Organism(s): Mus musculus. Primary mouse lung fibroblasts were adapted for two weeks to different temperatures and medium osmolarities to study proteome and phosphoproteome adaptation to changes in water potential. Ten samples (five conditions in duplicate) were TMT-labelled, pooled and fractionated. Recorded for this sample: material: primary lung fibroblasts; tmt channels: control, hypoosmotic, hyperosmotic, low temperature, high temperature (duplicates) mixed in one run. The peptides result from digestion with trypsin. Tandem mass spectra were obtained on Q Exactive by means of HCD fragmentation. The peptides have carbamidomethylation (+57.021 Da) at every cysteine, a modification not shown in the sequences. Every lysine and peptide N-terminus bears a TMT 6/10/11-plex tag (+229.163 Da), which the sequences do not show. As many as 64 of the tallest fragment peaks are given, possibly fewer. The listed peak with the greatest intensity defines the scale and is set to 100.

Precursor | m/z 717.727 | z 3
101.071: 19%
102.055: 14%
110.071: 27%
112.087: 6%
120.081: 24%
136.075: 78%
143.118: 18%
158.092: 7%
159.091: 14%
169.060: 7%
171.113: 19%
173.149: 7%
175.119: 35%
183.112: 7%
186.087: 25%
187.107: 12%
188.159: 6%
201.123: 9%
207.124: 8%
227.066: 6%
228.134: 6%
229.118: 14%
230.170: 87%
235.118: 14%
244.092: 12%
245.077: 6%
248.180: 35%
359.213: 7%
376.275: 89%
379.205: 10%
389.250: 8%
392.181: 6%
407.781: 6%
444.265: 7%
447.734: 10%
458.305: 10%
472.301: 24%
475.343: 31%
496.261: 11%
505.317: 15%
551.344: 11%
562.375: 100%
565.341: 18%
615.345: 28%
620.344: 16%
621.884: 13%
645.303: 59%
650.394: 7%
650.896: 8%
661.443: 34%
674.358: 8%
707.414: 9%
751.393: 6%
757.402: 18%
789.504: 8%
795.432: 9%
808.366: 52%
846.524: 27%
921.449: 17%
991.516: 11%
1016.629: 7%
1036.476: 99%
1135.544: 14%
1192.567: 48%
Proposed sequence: ENGDYLDVGIGQVSVK
Match confidence: 99%
Alternatives: none close
Modifications: only the fixed ones
Molecular formula: C89[13C]8H157N21[15N]2O31
Monoisotopic mass: 2150.1625 Da
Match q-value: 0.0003
Source protein: Triacylglycerol hydrolase DDHD2 (Ddhd2, Q80Y98)
Position in protein: 465-480
Species: Mus musculus
Order taken from the database: N2-D4
Ions assigned: {"imm. Q": 101.071, "imm. E": 102.055, "imm. Y": 136.075, "internal GI-CO": 143.118, "internal GQ-CO": 158.092, "internal GI": 171.113, "internal GQ": 186.087, "internal VS": 187.107, "internal LD-CO": 201.123, "internal QV": 228.134, "internal LD": 229.118, "cleaved tag": 230.170, "b1": 359.213, "y1": 376.275, "internal DYL": 392.181, "y2": 475.343, "y3": 562.375, "b4": 645.303, "y4": 661.443, "y5": 789.504, "b5": 808.366, "y6": 846.524, "b6": 921.449, "y8": 1016.629, "b7": 1036.476, "b8": 1135.544, "b9": 1192.567}